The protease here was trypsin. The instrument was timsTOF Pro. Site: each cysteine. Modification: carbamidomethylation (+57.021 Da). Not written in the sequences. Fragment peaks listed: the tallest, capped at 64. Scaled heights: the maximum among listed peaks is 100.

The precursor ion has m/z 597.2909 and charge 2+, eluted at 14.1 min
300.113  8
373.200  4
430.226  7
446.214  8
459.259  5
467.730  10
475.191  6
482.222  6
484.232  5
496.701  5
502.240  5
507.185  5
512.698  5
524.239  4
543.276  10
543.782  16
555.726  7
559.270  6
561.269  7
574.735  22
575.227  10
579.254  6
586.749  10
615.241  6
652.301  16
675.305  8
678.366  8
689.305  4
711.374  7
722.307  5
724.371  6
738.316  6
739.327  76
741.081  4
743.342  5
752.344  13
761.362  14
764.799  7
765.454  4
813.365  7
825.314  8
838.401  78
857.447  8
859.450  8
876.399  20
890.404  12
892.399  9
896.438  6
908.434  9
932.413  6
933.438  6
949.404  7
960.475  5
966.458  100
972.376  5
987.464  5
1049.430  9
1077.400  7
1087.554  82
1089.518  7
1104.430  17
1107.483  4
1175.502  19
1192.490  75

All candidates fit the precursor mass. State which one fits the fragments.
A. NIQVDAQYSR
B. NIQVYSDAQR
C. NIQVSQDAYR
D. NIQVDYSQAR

C, i.e. NIQVSQDAYR. b and y ions matched in the spectrum: 3 for A, 3 for B, 5 for C and 3 for D.

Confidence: 99%
Explained peaks: 524.239 -> y4, 652.301 -> y5, 722.307 -> y6-NH3, 739.327 -> y6, 838.401 -> y7, 966.458 -> y8